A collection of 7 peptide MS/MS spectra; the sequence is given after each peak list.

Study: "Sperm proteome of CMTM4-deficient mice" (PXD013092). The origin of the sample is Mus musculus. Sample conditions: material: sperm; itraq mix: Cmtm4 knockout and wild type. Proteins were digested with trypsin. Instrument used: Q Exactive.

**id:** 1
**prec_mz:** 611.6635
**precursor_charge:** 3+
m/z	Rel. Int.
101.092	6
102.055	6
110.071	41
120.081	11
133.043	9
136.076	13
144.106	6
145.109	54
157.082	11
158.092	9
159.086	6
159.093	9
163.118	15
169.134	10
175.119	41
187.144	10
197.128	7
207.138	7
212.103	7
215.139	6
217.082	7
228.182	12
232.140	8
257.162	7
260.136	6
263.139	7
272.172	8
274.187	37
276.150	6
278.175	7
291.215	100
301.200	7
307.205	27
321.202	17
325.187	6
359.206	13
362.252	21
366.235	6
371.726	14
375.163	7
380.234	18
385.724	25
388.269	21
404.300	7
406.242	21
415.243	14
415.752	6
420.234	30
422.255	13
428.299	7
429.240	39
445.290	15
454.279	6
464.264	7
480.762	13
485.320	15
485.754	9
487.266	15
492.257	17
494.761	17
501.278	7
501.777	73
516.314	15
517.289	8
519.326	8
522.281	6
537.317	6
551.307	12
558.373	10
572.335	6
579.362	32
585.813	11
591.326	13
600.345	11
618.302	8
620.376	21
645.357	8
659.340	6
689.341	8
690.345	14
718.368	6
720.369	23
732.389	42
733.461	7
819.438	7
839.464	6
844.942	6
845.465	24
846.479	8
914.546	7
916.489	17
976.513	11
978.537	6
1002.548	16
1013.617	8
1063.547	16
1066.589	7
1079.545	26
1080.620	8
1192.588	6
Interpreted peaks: 175.119 = y1 +R; 274.187 = y2 +V; 516.314 = y4 +LE; 645.357 = y5 +E; 732.389 = y6 +S; 845.465 = y7 +I; 976.513 = y8 +M; 1063.547 = y9 +S; 1192.588 = y10 +E; 232.140 = b1 +[iTRAQ4plex]-S; 321.202 = b3²⁺ +K[iTRAQ4plex]H; 385.724 = b4²⁺ +E; 429.240 = b5²⁺ +S; 494.761 = b6²⁺ +M; 551.307 = b7²⁺ +I; 659.340 = b9²⁺ +SE; 158.092 = y1-NH3; 257.162 = y2-NH3; 839.464 = b5-H2O; 420.234 = b5-H2O²⁺; 485.754 = b6-H2O²⁺; 585.813 = b8-H2O²⁺; 102.055 = imm(E); 110.071 = imm(H); 145.109 = tag ion
Possible identities:
* [iTRAQ4plex]-SK[iTRAQ4plex]HESMISELEVR, 0.99
Precursor mass error: -1.0 ppm; Matched intensity: 34%; Source protein: Myosin-11 (Myh11, O08638)

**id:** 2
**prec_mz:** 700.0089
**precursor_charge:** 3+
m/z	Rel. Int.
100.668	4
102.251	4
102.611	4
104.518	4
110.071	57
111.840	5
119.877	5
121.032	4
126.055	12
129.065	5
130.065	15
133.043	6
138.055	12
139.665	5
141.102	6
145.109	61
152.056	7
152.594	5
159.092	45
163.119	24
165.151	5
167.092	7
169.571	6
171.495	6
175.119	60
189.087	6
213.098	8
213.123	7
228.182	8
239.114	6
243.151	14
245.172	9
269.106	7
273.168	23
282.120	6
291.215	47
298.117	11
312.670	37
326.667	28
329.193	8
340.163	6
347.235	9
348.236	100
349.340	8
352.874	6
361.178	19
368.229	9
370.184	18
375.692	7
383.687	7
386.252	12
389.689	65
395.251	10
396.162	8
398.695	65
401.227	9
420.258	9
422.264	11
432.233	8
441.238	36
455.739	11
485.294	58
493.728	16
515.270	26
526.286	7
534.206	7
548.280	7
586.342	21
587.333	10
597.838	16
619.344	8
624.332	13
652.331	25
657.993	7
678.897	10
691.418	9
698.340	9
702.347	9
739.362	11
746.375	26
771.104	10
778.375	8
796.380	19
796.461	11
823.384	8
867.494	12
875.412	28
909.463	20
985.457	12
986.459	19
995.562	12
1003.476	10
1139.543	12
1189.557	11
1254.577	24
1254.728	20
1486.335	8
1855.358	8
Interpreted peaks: 291.215 = y1 +K[iTRAQ4plex]; 348.236 = y2 +G; 485.294 = y3 +H; 243.151 = y3²⁺; 586.342 = y4 +T; 746.375 = y5 +C[Carbamidomethyl]; 875.412 = y6 +E; 1003.476 = y7 +Q; 1189.557 = y8 +W; 273.168 = b1 +[iTRAQ4plex]-Q; 401.227 = b2 +Q; 515.270 = b4 +GG; 652.331 = b5 +H; 326.667 = b5²⁺; 739.362 = b6 +S; 370.184 = b6²⁺; 796.380 = b7 +G; 398.695 = b7²⁺; 909.463 = b8 +L; 548.280 = b9²⁺ +W; 985.457 = y7-H2O; 986.459 = y7-NH3; 493.728 = y7-NH3²⁺; 361.178 = b6-H2O²⁺; 778.375 = b7-H2O; 389.689 = b7-H2O²⁺; 245.172 = a1; 624.332 = a5; 239.114 = internal TH; 282.120 = internal GHS; 110.071 = imm(H); 133.043 = imm(C(cam)); 159.092 = imm(W); 145.109 = tag ion
Possible identities:
* [iTRAQ4plex]-QQGGHSGLWQEC[Carbamidomethyl]THGK[iTRAQ4plex], 0.99
Precursor mass error: -0.2 ppm; Matched intensity: 58%; Source protein: Claudin domain-containing protein 2 (Cldnd2, Q9D9H2)

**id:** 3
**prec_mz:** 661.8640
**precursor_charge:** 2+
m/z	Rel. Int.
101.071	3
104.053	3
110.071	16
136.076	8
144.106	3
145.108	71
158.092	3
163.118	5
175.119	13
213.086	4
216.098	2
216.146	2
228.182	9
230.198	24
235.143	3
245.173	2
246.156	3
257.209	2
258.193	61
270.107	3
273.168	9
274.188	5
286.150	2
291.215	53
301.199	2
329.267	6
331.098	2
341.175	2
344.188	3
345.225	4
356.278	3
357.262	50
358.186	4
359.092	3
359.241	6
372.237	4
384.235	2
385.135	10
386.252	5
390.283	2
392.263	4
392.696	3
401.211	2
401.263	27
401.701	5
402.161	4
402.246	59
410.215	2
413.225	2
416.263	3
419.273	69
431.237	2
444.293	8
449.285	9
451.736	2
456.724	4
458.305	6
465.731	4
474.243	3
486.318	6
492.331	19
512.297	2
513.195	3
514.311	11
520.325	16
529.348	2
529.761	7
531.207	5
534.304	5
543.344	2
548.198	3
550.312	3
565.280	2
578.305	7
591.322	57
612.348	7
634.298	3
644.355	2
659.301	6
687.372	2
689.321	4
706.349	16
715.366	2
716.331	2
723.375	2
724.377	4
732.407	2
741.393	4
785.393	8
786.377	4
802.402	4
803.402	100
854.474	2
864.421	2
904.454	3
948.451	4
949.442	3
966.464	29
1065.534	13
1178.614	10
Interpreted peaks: 291.215 = y1 +K[iTRAQ4plex]; 419.273 = y2 +Q; 534.304 = y3 +D; 591.322 = y4 +G; 706.349 = y5 +D; 803.402 = y6 +P; 966.464 = y7 +Y; 1065.534 = y8 +V; 258.193 = b1 +[iTRAQ4plex]-I; 357.262 = b2 +V; 520.325 = b3 +Y; 732.407 = b5 +PD; 904.454 = b7 +GD; 274.188 = y1-NH3; 401.263 = y2-H2O; 402.246 = y2-NH3; 689.321 = y5-NH3; 785.393 = y6-H2O; 786.377 = y6-NH3; 948.451 = y7-H2O; 949.442 = y7-NH3; 230.198 = a1; 329.267 = a2; 492.331 = a3; 213.086 = internal PD; 270.107 = internal PDG; 385.135 = internal PDGD; 513.195 = internal PDGDQ; 101.071 = imm(Q); 136.076 = imm(Y); 145.108 = tag ion
Possible identities:
* [iTRAQ4plex]-IVYPDGDQK[iTRAQ4plex], 0.99
Precursor mass error: +1.0 ppm; Matched intensity: 72%; Source protein: Fibrous sheath-interacting protein 2 (Fsip2, A2ARZ3)

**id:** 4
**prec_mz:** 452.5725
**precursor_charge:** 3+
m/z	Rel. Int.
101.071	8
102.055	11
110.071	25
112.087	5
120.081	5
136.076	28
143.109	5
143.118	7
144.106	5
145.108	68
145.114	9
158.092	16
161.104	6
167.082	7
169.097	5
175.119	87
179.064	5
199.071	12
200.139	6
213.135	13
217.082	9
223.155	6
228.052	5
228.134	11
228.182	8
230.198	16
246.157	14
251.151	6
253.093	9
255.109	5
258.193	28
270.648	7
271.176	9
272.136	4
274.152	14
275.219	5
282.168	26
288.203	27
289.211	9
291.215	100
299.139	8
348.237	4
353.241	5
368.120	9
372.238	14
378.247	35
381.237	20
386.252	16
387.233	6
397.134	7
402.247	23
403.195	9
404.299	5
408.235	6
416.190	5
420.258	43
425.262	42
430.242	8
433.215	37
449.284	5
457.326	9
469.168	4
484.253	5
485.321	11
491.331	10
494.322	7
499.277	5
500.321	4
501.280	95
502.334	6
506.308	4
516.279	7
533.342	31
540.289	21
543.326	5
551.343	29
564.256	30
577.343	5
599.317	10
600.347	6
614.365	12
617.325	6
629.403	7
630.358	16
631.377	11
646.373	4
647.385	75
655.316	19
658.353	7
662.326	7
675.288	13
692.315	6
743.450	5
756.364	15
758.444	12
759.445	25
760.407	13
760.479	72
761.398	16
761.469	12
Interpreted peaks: 175.119 = y1 +R; 288.203 = y2 +I; 425.262 = y3 +H; 213.135 = y3²⁺; 540.289 = y4 +D; 270.648 = y4²⁺; 655.316 = y5 +D; 756.364 = y6 +T; 258.193 = b1 +[iTRAQ4plex]-L; 386.252 = b2 +Q; 501.280 = b3 +D; 600.347 = b4 +V; 158.092 = y1-NH3; 271.176 = y2-NH3; 408.235 = y3-NH3; 484.253 = b3-NH3; 230.198 = a1; 368.120 = internal DDH; 469.168 = internal TDDH; 101.071 = imm(Q); 110.071 = imm(H); 112.087 = imm(R-NH3); 145.108 = tag ion
Possible identities:
* [iTRAQ4plex]-LQDVTDDHIR, 0.99
Precursor mass error: -0.4 ppm; Matched intensity: 34%; Source protein: Flavin reductase (NADPH) (Blvrb, Q923D2)

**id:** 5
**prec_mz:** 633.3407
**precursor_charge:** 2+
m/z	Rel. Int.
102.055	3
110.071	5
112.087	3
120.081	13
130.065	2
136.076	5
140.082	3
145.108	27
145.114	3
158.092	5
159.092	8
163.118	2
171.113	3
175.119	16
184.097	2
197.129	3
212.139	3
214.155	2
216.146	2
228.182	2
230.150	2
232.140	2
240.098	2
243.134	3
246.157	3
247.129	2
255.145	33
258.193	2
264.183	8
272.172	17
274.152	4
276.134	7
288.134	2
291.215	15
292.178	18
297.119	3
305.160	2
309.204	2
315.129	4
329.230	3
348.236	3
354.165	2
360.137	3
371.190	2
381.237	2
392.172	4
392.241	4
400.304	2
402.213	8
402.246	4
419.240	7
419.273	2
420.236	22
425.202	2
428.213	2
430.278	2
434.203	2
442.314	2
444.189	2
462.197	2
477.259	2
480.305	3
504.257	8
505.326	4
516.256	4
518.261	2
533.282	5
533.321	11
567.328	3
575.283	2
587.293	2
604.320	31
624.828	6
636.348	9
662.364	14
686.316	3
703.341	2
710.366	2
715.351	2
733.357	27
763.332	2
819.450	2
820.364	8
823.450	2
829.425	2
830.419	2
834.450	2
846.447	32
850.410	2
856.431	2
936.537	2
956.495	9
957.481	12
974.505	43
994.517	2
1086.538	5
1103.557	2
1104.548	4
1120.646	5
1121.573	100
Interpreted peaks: 175.119 = y1 +R; 272.172 = y2 +P; 419.240 = y3 +F; 533.282 = y4 +N; 604.320 = y5 +A; 733.357 = y6 +E; 846.447 = y7 +I; 974.505 = y8 +Q; 292.178 = b1 +[iTRAQ4plex]-F; 420.236 = b2 +Q; 533.321 = b3 +I; 662.364 = b4 +E; 994.517 = b7 +ANF; 158.092 = y1-NH3; 255.145 = y2-NH3; 402.213 = y3-NH3; 516.256 = y4-NH3; 587.293 = y5-NH3; 715.351 = y6-H2O; 956.495 = y8-H2O; 957.481 = y8-NH3; 829.425 = b6-H2O; 830.419 = b6-NH3; 264.183 = a1; 392.241 = a2; 505.326 = a3; 624.828 = precursor-NH3²⁺; 243.134 = internal IE; 297.119 = internal EAN-H2O; 315.129 = internal EAN; 371.190 = internal QIE; 428.213 = internal IEAN; 462.197 = internal EANF; 102.055 = imm(E); 112.087 = imm(R-NH3); 120.081 = imm(F); 145.108 = tag ion
Possible identities:
* [iTRAQ4plex]-FQIEANFPR, 0.99
Precursor mass error: -1.4 ppm; Matched intensity: 58%; Source protein: FAS-associated factor 2 (Faf2, Q3TDN2)

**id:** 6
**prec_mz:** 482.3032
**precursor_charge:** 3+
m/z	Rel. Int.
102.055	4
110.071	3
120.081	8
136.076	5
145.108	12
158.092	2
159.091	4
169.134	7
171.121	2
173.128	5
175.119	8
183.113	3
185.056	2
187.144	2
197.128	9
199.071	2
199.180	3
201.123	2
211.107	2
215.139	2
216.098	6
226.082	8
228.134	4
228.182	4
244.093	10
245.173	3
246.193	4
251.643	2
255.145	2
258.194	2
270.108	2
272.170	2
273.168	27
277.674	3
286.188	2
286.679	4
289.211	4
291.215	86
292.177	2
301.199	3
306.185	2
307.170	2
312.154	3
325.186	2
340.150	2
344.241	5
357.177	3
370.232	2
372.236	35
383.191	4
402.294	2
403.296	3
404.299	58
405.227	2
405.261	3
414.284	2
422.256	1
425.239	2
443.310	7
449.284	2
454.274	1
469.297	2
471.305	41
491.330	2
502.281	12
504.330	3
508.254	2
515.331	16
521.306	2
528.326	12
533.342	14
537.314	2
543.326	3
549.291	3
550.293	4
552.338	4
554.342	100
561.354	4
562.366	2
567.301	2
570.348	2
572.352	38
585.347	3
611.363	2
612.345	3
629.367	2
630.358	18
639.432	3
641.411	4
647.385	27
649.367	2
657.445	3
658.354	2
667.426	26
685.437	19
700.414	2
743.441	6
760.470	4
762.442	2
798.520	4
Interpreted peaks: 291.215 = y1 +K[iTRAQ4plex]; 404.299 = y2 +L; 533.342 = y3 +E; 647.385 = y4 +N; 760.470 = y5 +L; 273.168 = b1 +[iTRAQ4plex]-Q; 372.236 = b2 +V; 471.305 = b3 +V; 572.352 = b4 +T; 685.437 = b5 +L; 798.520 = b6 +L; 515.331 = y3-H2O; 630.358 = y4-NH3; 743.441 = y5-NH3; 454.274 = b3-NH3; 554.342 = b4-H2O; 667.426 = b5-H2O; 245.173 = a1; 344.241 = a2; 443.310 = a3; 657.445 = a5; 173.128 = internal VT-CO; 183.113 = internal VT-H2O; 187.144 = internal TL-CO; 197.128 = internal TL-H2O; 201.123 = internal VT; 215.139 = internal TL; 216.098 = internal NE-CO; 226.082 = internal NE-H2O; 228.134 = internal LN; 244.093 = internal NE; 357.177 = internal LNE; 102.055 = imm(E); 145.108 = tag ion
Possible identities:
* [iTRAQ4plex]-QVVTLLNELK[iTRAQ4plex], 0.99
Precursor mass error: -1.9 ppm; Matched intensity: 75%

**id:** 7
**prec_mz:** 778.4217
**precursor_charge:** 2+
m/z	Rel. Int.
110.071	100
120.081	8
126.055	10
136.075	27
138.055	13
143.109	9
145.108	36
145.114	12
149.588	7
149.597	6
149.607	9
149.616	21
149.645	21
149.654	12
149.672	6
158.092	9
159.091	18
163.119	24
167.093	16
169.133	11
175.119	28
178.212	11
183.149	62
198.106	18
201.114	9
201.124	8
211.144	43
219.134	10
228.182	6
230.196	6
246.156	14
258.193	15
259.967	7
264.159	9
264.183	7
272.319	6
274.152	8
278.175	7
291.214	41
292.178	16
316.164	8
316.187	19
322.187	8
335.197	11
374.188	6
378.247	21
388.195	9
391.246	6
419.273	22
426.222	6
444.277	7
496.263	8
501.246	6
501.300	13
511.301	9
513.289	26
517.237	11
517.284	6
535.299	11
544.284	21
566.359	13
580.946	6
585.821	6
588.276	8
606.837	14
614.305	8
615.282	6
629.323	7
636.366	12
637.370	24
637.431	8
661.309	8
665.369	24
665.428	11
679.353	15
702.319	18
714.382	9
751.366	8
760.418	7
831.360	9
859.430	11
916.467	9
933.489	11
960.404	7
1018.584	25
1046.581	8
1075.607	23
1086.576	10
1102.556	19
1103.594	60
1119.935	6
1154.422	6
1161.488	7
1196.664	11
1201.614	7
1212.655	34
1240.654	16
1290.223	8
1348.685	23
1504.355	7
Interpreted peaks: 219.134 = y2 +LS; 316.187 = y3 +P; 513.289 = b3 +[iTRAQ4plex]-RPD; 933.489 = b7; 1046.581 = b8 +L; 1103.594 = b9 +G; 1240.654 = b10 +H; 201.124 = y2-H2O; 496.263 = b3-NH3; 916.467 = b7-NH3; 1086.576 = b9-NH3; 1018.584 = a8; 1075.607 = a9; 1212.655 = a10; 110.071 = imm(H); 136.075 = imm(Y); 145.108 = tag ion
Possible identities:
* [iTRAQ4plex]-RPDLYGSLGHPLS, 0.95
Precursor mass error: +0.8 ppm; Matched intensity: 29%; Source protein: Deaminated glutathione amidase (Nit1, Q8VDK1)